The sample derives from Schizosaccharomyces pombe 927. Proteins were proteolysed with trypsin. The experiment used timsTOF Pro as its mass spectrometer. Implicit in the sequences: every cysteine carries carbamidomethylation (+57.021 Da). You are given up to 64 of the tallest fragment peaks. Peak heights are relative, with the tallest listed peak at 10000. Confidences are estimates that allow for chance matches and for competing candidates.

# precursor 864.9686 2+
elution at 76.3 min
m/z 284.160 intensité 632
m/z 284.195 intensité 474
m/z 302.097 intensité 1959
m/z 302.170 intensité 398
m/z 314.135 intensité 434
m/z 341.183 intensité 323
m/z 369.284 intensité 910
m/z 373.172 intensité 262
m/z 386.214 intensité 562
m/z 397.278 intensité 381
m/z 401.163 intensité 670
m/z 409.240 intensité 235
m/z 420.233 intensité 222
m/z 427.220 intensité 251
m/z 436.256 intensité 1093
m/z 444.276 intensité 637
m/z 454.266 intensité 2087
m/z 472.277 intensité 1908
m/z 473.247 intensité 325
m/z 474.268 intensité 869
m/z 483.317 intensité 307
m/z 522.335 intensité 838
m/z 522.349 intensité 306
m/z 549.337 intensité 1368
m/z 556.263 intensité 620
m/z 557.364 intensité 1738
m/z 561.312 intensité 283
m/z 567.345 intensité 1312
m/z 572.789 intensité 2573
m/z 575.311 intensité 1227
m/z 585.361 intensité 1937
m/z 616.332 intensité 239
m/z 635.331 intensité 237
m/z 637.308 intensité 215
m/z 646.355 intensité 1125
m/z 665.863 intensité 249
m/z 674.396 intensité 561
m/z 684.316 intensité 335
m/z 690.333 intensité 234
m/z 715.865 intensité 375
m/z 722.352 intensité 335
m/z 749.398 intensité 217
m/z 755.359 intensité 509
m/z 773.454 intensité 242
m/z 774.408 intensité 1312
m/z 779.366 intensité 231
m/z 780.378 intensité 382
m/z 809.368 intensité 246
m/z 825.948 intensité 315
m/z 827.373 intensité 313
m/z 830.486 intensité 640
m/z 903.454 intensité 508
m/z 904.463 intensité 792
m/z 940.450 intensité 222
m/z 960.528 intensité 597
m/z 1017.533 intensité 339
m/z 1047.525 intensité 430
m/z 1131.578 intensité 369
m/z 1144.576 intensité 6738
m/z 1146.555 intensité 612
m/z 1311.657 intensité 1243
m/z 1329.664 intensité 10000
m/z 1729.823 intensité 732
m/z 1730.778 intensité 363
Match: LGISTLPPSNYLSPNR - fairly confident, 90%
PTMs: none
Mass error: +1.2 ppm
Cleavages seen: 7 of 15
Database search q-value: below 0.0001
Organism: Schizosaccharomyces pombe
Order not shown by the fragments: L1-I3, S4-T5, P8-N10, Y11-L12, P14-R16
Matched peaks:
| m/z | ion |
|---|---|
| 284.160 | int(IST-H2O) |
| 284.195 | b3 |
| 302.170 | int(IST) |
| 386.214 | y3 |
| 454.266 | b5-H2O |
| 472.277 | b5 |
| 473.247 | y4 |
| 557.364 | a6 |
| 567.345 | b6-H2O |
| 572.789 | y10²⁺ |
| 585.361 | b6 |
| 749.398 | y6 |
| 1047.525 | y9 |
| 1144.576 | y10 |
Probable second peptide in the scan: DGEVPTDLEQATGLER (2+), giving b3 302.097, y4 474.268, y5 575.311, y6 646.355, y7 774.408, b8 827.373, y8 903.454, y12 1329.664